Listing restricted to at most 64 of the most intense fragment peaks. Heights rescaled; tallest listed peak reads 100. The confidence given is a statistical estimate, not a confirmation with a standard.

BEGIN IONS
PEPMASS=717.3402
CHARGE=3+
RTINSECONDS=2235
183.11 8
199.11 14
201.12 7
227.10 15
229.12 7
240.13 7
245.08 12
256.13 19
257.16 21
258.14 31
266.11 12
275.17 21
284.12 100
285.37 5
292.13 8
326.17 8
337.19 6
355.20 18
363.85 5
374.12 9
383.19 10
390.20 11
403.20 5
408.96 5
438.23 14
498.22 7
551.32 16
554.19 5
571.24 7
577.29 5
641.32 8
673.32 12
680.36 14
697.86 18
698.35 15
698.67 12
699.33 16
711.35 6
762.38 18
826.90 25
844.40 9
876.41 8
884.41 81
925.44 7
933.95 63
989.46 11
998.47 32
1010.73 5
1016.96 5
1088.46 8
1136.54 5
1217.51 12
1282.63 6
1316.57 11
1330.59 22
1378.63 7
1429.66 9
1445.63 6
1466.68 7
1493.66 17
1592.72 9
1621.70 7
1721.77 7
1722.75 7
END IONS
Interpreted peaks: 284.12: b3, 884.41: y14^2, 933.95: y15^2, 998.47: y16^2, 258.14: y2-NH3, 826.90: y13^2, 257.16: y2-H2O, 275.17: y2, 256.13: a3, 355.20: a4, 762.38: y12^2, 697.86: y11^2, 551.32: y4, 227.10: internal-PE, 438.23: y3, 199.11: internal-PE-CO, 680.36: y5, 245.08: internal-DE, 266.11: b3-H2O, 989.46: y16-H2O^2, 383.19: b4, 374.12: internal-DEE, 292.13: internal-YQ, 641.32: y10^2, 326.17: internal-PEV, 498.22: b5, 925.44: y15-NH3^2, 229.12: internal-EV, 201.12: internal-EV-CO, 1136.54: y9-NH3, 577.29: y9^2
Proposed peptide: GPEVDEEIQMRADELYQK
Match confidence: secure
Precursor mass error: -0.5 ppm
Bonds covered: 12 of 17
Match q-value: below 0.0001
Protein: Autophagy-related protein 6 (CTHT_0054680, G0SBT1)
Observed mass: 2148.999 Da
Order taken from the database: G1-P2, M10-D13, Q17-K18

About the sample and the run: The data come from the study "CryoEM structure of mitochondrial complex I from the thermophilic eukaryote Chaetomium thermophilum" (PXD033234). The sample under study is from Thermochaetoides thermophila. Conditions of this sample: material: purified mitochondrial complex I. Protease used: trypsin. Acquisition: HCD on Orbitrap Fusion Lumos.